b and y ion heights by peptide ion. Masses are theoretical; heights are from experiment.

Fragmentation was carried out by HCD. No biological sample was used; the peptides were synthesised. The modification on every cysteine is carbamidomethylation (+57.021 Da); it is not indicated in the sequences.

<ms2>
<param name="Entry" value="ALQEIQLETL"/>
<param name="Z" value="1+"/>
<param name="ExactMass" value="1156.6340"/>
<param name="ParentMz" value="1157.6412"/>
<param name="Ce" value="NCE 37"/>
<mz_values>683.372 555.314 442.230 313.187 233.150 185.128 132.102</mz_values>
<intensity_values>6 16 100 93 10 36 7</intensity_values>
<label>"b6" "b5" "b4" "b3" "y2" "b2" "y1"</label>
</ms2>

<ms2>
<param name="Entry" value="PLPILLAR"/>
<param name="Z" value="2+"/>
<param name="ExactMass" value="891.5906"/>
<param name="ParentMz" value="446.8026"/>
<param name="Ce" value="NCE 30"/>
<mz_values>795.545 682.461 585.408 472.324 398.276 359.240 341.734 246.156 211.144 175.119</mz_values>
<intensity_values>3 100 11 27 2 5 48 2 28 3</intensity_values>
<label>"y7" "y6" "y5" "y4" "y7++" "y3" "y6++" "y2" "b2" "y1"</label>
</ms2>

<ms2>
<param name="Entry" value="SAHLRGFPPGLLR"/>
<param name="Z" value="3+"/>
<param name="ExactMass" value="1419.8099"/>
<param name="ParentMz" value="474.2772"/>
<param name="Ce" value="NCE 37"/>
<mz_values>1020.537 856.504 799.482 769.410 667.396 652.414 631.878 623.856 622.342 565.320 563.348 555.361 510.772 506.806 458.309 433.735 409.219 401.287 385.209 326.711 311.675 296.135 288.203 283.164 278.184 175.119 159.076</mz_values>
<intensity_values>2 6 1 23 2 23 15 2 10 3 22 100 1 4 26 3 2 3 8 10 6 11 4 3 12 22 5</intensity_values>
<label>"b10" "y8" "y7" "b7" "y12++" "y6" "y11++" "b12++" "b6" "b5" "y10++" "y5" "b10++" "y9++" "y4" "b8++" "b4" "y3" "b7++" "y6++" "b6++" "b3" "y2" "b5++" "y5++" "y1" "b2"</label>
</ms2>

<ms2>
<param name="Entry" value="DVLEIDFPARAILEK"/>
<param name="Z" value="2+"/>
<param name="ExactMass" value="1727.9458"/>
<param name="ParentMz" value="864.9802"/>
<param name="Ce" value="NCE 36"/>
<mz_values>1582.848 1514.858 1453.805 1401.774 1340.721 1272.731 1227.637 1159.647 1156.600 1044.620 929.461 897.552 807.467 800.499 757.932 729.462 701.390 685.340 636.869 580.327 573.361 570.313 522.814 502.324 457.229 449.279 389.239 328.187 276.155 215.103 147.113</mz_values>
<intensity_values>2 5 3 18 5 27 5 42 2 68 1 45 1 4 3 3 2 1 3 1 3 3 8 3 27 3 10 48 11 100 15</intensity_values>
<label>"b14" "y13" "b13" "y12" "b12" "y11" "b11" "y10" "b10" "y9" "b8" "y8" "y14++" "y7" "y13++" "y6" "y12++" "b6" "y11++" "y10++" "y5" "b5" "y9++" "y4" "b4" "y8++" "y3" "b3" "y2" "b2" "y1"</label>
</ms2>

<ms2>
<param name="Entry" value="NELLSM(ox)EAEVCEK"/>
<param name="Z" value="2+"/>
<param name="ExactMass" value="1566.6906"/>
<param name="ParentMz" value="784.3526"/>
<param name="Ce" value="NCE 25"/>
<mz_values>1324.612 1292.550 1211.528 1132.519 1098.444 1033.451 1011.412 904.408 864.377 833.371 735.334 727.331 704.328 664.297 662.810 606.268 557.293 549.726 535.254 470.261 436.186 357.177 276.155 244.093 147.113</mz_values>
<intensity_values>18 1 53 8 100 6 20 4 21 5 18 1 3 16 31 5 7 6 20 28 38 92 6 58 5</intensity_values>
<label>"y11" "b11" "y10" "b10" "y9" "b9" "y8" "b8" "y7" "b7" "y6" "y12++" "b6" "y5" "y11++" "y10++" "b5" "y9++" "y4" "b4" "y3" "b3" "y2" "b2" "y1"</label>
</ms2>

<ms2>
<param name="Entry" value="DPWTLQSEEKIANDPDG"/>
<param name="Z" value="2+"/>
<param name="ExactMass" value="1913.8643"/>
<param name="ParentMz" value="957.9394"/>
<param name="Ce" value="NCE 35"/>
<mz_values>1415.665 1398.690 1174.522 1087.490 829.405 741.357 613.298 500.214 403.146 399.166 288.119 213.087 191.066</mz_values>
<intensity_values>4 3 5 3 9 7 12 35 16 43 100 81 6</intensity_values>
<label>"y13" "b12" "y11" "y10" "y8" "b6" "b5" "b4" "y4" "b3" "y3" "b2" "y2"</label>
</ms2>

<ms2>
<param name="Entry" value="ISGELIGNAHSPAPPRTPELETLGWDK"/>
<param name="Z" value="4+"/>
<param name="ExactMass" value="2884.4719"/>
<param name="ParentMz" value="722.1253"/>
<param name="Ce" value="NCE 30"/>
<mz_values>1314.674 1193.611 1187.594 1137.069 1108.558 1051.537 1016.018 961.499 947.489 924.803 903.973 895.793 876.785 855.457 855.446 833.771 819.928 813.427 796.077 758.382 723.043 722.875 719.372 677.681 618.325 613.356 594.301 505.241 500.271 482.253 448.219 387.187 262.140 258.145 201.123 147.113</mz_values>
<intensity_values>2 17 2 44 10 11 26 6 41 100 69 83 10 6 6 41 30 2 45 51 9 36 8 6 6 1 2 12 14 3 7 46 15 2 49 13</intensity_values>
<label>"y24++" "y22++" "y10" "y21++" "y20++" "y19++" "y18++" "y8" "y17++" "y26+++" "y16++" "y25+++" "y24+++" "b9" "y15++" "y23+++" "y14++" "b24+++" "y22+++" "y21+++" "b21+++" "y12++" "y6" "y18+++" "y5" "b6" "y10++" "y4" "b5" "y12+++" "y3" "b4" "y2" "b3" "b2" "y1"</label>
</ms2>

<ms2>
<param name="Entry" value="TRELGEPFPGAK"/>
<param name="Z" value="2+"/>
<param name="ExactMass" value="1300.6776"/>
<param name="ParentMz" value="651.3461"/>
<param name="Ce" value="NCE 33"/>
<mz_values>1155.579 1084.542 1044.536 930.468 783.400 686.347 616.345 578.293 557.304 542.775 500.283 465.738 392.203 387.199 372.224 275.171 218.150 147.113</mz_values>
<intensity_values>9 6 5 56 6 39 15 4 8 4 4 3 13 4 100 7 12 32</intensity_values>
<label>"b11" "b10" "y10" "b8" "b7" "b6" "y6" "b11++" "b5" "b10++" "b4" "b8++" "b7++" "b3" "y4" "y3" "y2" "y1"</label>
</ms2>

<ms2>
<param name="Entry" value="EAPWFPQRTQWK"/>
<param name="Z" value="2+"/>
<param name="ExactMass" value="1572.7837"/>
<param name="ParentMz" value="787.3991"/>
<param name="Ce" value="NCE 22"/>
<mz_values>1427.686 1241.606 1090.579 943.511 722.878 714.346 687.359 631.287 545.793 484.219 333.192 147.113</mz_values>
<intensity_values>4 8 9 34 25 6 100 10 6 5 7 5</intensity_values>
<label>"b11" "b10" "y8" "y7" "y11++" "b11++" "y10++" "b5" "y8++" "b4" "y2" "y1"</label>
</ms2>

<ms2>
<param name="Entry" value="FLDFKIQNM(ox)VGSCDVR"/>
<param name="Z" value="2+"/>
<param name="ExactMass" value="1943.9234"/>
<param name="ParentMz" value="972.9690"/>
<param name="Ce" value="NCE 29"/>
<mz_values>1770.819 1671.750 1422.683 1294.588 1252.639 1181.504 1053.445 1006.536 939.402 899.435 842.893 792.367 785.379 764.434 711.845 693.298 651.350 636.277 549.245 523.255 376.187 274.187 261.160 175.119</mz_values>
<intensity_values>3 12 10 53 7 55 36 6 10 4 17 27 47 42 22 47 19 11 6 16 68 100 19 18</intensity_values>
<label>"b15" "b14" "y12" "y11" "b10" "y10" "y9" "b8" "y8" "y15++" "y14++" "y7" "y13++" "b6" "y12++" "y6" "b5" "y5" "y4" "b4" "b3" "y2" "b2" "y1"</label>
</ms2>

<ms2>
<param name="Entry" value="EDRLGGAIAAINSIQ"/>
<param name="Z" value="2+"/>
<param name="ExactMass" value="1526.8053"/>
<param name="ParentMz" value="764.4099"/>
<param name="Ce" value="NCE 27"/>
<mz_values>1381.743 1268.659 1181.627 1067.584 1014.558 954.500 883.463 829.478 812.426 716.394 699.342 691.375 645.357 634.833 628.305 591.317 574.320 571.283 534.296 514.262 477.754 461.235 442.235 406.717 401.178 350.175 347.193 260.160 147.076</mz_values>
<intensity_values>49 34 28 66 1 69 36 1 36 6 11 2 5 64 4 14 10 3 28 5 45 20 16 2 3 1 11 41 100</intensity_values>
<label>"b14" "b13" "b12" "b11" "y11" "b10" "b9" "y8" "b8" "y7" "b7" "b14++" "y6" "b13++" "b6" "b12++" "y5" "b5" "b11++" "b4" "b10++" "y4" "b9++" "b8++" "b3" "b7++" "y3" "y2" "y1"</label>
</ms2>